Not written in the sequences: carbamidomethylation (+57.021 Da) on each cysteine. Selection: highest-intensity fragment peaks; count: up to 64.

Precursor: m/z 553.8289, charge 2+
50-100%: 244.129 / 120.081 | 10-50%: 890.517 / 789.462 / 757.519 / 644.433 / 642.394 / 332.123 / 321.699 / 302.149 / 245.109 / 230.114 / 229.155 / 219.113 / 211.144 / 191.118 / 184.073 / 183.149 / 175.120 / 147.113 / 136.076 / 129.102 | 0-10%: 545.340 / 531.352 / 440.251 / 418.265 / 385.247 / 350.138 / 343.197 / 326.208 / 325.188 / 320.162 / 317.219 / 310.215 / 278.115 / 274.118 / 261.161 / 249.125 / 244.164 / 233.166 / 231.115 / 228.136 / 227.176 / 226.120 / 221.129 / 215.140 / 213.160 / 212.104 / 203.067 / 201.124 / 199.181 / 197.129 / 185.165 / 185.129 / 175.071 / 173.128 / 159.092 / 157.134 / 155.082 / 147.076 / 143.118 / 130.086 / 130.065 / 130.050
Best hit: DSFIILTGLK, 99%
Chemical formula: C52H87N11O15
Mass error: +4.5 ppm
Intensity explained: 30%
Backbone bonds with an ion: 7 of 9
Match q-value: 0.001
Source protein: histone acetyltransferase (GCN5_1, A0ABP0AM84)
Observed mass: 1105.643 Da
Peak labels: 120.081 F immonium, 129.102 y1-18, 130.086 y1-17, 147.113 y1, 175.071 a2, 203.067 b2, 317.219 y3, 332.123 b3-18, 350.138 b3, 385.247 int(ILTG), 418.265 y4, 531.352 y5, 644.433 y6, 757.519 y7

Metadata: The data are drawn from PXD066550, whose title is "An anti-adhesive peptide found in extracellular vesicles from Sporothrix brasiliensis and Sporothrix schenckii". The sample originates from Sporothrix sp. Peptides were generated by digestion with trypsin. The instrument in this experiment was Orbitrap Exploris 480; ions were fragmented by HCD.